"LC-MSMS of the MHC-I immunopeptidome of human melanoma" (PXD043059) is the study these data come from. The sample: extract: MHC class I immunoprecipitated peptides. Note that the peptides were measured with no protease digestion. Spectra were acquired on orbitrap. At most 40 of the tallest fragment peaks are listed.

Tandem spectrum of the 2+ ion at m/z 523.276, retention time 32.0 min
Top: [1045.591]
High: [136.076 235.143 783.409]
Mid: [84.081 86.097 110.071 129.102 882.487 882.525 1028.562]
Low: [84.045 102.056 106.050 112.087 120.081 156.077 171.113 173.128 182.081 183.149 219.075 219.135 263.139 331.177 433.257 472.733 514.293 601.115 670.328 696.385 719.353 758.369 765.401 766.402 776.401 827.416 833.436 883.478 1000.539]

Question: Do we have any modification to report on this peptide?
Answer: No, there is none to report.

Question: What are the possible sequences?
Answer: YVSSRPHSL
Match probability: 0.99

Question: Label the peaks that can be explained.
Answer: 86.097 = imm(L/I), 110.071 = imm(H), 112.087 = imm(R-NH3), 136.076 = imm(Y), 219.135 = y2+, 235.143 = a2+, 263.139 = b2+, 696.385 = y6+, 765.401 = y7-H2O+, 783.409 = y7+, 827.416 = b7+, 882.487 = y8+

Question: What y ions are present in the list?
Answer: y2, y6, y7 and y8.

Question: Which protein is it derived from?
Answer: Protein GREB1 (GREB1, Q4ZG55), residues 1854 to 1862.